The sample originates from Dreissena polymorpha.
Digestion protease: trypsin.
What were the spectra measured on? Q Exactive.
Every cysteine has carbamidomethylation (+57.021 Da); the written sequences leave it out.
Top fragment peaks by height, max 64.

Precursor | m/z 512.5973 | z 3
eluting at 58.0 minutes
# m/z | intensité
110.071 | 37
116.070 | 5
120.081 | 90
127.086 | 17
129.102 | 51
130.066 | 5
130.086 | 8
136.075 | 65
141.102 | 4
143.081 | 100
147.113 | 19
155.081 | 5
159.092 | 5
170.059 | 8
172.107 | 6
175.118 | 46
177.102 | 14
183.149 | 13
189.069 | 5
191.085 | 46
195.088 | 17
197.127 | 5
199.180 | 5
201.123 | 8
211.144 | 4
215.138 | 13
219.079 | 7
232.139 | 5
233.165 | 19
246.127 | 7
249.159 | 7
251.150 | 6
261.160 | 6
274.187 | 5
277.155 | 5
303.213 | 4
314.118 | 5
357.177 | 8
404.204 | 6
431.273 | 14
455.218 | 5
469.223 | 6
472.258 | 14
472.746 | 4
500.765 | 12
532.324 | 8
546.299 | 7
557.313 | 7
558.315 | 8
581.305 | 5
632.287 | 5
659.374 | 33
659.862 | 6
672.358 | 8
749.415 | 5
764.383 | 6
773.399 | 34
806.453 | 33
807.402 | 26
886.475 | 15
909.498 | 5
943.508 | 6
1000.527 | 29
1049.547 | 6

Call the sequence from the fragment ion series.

The precursor at m/z 512.5973, charge 3+, has a neutral mass of 1534.770 Da.

With water plus a proton (19.018) as the starting point, the y ladder from the C-terminus reads:
y1 175.118: +156.100 = R
y2 303.213: +128.095 = K
y3 431.273: +128.060 = Q
y4 546.299: +115.026 = D
y5 659.374: +113.075 = L/I
y6 806.453: +147.079 = F
y7 943.508: +137.055 = H
y8 1000.527: +57.019 = G
Between the last y ion and the whole peptide (MH+): 535.25 = a gap of unknown composition

From these steps alone: [535.25]GHFLDQKR. Any L could be I.

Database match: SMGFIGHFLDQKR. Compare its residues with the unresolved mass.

Gap 535.25 -> SMGFI (535.246)
Whole peptide: calculated 1534.771 Da, measured 1534.770.

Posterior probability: 99%
What each peak is: 110.071 imm. H, 120.081 imm. F, 175.118 y1, 191.085 a2, 219.079 b2, 303.213 y2, 357.177 internal LDQ, 431.273 y3, 472.258 y7(2+), 500.765 y8(2+), 546.299 y4, 557.313 y9(2+), 659.374 y5, 806.453 y6, 943.508 y7, 1000.527 y8